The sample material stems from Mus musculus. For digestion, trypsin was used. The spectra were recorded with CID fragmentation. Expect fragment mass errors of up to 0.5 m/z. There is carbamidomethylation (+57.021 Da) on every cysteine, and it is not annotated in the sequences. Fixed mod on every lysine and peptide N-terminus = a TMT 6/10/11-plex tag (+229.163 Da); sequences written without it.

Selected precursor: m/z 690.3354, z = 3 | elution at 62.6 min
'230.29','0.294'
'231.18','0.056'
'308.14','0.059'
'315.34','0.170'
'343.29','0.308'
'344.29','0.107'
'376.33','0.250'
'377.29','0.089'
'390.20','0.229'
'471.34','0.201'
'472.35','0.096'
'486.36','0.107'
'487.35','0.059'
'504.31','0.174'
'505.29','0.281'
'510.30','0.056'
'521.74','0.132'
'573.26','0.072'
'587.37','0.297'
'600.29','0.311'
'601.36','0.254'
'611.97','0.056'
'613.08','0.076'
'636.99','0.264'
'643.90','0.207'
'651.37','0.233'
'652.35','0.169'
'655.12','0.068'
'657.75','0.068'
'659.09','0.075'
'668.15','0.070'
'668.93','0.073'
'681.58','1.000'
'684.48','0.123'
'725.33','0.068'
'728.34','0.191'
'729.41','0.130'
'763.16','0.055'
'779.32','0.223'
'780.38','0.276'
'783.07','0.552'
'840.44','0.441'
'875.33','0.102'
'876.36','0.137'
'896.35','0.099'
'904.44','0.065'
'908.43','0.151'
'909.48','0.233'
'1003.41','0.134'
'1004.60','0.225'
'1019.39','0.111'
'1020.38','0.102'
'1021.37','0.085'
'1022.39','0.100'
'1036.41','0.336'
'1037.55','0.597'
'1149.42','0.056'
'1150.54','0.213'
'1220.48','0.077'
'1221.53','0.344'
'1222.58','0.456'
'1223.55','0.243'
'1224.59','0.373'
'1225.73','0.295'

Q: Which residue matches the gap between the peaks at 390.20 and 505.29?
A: Observed difference: 115.09. Matching residue: aspartate (D). Residue mass: 115.03.

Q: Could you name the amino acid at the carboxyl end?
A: That is arginine (R).

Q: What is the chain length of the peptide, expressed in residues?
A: The peptide is 16 residues long.

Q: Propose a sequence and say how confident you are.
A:
- NRDEVQAMIYDDGASR [confident, 99%]

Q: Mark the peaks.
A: 390.20 = y4, 505.29 = y5, 896.35 = y8, 308.14 = b3^2, 486.36 = b6^2, 521.74 = b7^2, 643.90 = b9^2, 725.33 = b10^2, 783.07 = b11^2, 840.44 = b12^2, 904.44 = b14^2, 587.37 = b8^2 or a3, 684.48 = prec-H2O^3

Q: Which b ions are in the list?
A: b3, b6, b7, b9, b10, b11, b12 and b14.

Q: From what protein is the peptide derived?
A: Complement C1q tumor necrosis factor-related protein 4 (C1qtnf4, Q8R066), residues 248 to 263.

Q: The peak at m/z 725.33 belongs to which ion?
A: Ion: b10^2. m/z: 725.33. Corresponds to the first 10 residues (NRDEVQAMIY), charge 2+.

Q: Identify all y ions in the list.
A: y4, y5 and y8.